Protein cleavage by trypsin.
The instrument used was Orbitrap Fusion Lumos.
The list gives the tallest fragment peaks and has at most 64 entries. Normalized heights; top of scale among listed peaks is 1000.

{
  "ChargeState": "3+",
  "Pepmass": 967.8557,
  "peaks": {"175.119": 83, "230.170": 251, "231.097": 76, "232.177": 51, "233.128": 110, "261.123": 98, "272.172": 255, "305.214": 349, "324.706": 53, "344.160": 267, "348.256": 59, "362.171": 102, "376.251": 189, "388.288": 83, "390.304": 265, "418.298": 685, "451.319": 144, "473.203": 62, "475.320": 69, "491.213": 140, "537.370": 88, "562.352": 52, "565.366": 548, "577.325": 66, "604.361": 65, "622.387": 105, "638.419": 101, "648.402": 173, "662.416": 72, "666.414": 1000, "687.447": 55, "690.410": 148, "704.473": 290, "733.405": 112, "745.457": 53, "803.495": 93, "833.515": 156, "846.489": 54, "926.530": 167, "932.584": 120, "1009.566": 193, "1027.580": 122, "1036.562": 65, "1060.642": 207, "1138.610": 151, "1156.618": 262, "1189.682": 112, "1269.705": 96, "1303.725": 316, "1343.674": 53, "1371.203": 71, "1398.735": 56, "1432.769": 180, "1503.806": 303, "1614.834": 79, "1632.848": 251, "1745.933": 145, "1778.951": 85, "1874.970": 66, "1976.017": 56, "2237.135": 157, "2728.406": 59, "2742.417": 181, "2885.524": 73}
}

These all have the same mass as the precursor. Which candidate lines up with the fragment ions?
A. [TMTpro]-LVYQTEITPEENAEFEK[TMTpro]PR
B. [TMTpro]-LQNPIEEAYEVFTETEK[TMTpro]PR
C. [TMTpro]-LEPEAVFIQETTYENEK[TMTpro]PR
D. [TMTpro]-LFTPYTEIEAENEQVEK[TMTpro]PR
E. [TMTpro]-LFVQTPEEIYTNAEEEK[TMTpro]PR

Candidate D, [TMTpro]-LFTPYTEIEAENEQVEK[TMTpro]PR. Matched b and y ions per candidate: 5 for A, 5 for B, 5 for C, 22 for D and 6 for E.

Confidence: 99%
Explained peaks:
ion	m/z
b3	666.414
b1	418.298
b2	565.366
cleaved tag	305.214
y8	1303.725
y10	1503.806
y3	704.473
int TPY-H2O	344.160
a1	390.304
b7	1156.618
y2	272.172
y11	1632.848
y6	1060.642
b6-H2O	1009.566
y9	1432.769
b3-H2O	648.402
b5	926.530
y4	833.515
b7-H2O	1138.610
y12	1745.933
int PYTE	491.213
b6	1027.580
y5	932.584
y7	1189.682
int PY-CO	233.128
int TPY	362.171
a3	638.419
int PY	261.123
b8	1269.705
a2	537.370
y1	175.119
y11-H2O	1614.834
int TE	231.097
y13	1874.970
b9	1398.735
y14	1976.017
y3-NH3	687.447
b4-H2O	745.457
int EK[TMTpro]	562.352